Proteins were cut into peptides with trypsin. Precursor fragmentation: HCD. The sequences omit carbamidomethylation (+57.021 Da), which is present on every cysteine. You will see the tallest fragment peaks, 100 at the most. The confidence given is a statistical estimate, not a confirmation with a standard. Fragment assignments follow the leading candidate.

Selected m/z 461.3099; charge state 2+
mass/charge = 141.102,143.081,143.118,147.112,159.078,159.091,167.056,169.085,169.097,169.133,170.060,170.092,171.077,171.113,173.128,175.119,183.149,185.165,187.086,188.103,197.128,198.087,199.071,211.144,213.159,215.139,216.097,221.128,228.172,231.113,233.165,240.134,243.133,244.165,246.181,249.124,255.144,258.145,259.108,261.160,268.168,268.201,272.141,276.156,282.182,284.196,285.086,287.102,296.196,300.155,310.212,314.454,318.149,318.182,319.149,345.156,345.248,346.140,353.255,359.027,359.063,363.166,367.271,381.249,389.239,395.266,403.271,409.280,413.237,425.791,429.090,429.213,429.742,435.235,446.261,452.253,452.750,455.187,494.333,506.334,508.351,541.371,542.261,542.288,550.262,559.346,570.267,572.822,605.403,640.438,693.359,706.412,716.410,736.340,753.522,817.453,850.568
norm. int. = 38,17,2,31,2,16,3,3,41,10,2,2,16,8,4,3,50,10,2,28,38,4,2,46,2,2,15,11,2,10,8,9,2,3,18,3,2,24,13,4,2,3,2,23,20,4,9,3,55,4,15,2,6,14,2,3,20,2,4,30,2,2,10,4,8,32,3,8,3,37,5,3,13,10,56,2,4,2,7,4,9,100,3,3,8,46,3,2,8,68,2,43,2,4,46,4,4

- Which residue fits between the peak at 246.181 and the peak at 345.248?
  The observed gap, 99.067, agrees with the residue mass of valine (V), 99.068.

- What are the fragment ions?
  a2 at 141.102, y1 at 147.112, b2 at 169.097, y2-H2O at 228.172, y2 at 246.181, b3 at 282.182, internal VPV at 296.196, internal PIV at 310.212, y3 at 345.248, a4 at 353.255, b4 at 381.249, internal VPVV at 395.266, internal IVPV at 409.280, y8^2+ at 425.791, internal PIVPV at 506.334, y5 at 541.371, internal PIVPVV at 605.403, y6 at 640.438, y7 at 753.522, y8 at 850.568

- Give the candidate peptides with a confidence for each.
  APIVPVVVK [strong]; alternatively APLVPVVVK [very weak]
Probable second peptide in the scan: NTFLGLEK (2+, m/z 461.26): b2 at 216.097, y2 at 276.156, b3 at 363.166, y3 at 389.239, y4 at 446.261, y5 at 559.346, y6 at 706.412